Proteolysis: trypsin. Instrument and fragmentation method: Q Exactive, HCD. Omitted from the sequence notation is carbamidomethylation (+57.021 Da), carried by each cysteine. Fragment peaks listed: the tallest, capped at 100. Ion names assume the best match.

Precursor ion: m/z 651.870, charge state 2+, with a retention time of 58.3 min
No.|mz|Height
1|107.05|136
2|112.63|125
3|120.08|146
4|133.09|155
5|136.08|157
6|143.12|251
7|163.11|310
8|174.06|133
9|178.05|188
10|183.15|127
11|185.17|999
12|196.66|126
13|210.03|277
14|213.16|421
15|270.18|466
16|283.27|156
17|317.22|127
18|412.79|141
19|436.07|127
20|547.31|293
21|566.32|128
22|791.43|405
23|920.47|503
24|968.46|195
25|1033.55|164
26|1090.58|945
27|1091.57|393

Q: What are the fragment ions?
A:
y3 +AVK 317.22
y5 +TE 547.31
y7 +MI 791.43
y8 +E 920.47
y9 +L 1033.55
y10 +G 1090.58
b2 +VL 213.16
b3 +G 270.18
a2 185.17

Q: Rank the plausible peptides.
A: VLGLEMITEAVK
Reliability: secure
Close rivals: none close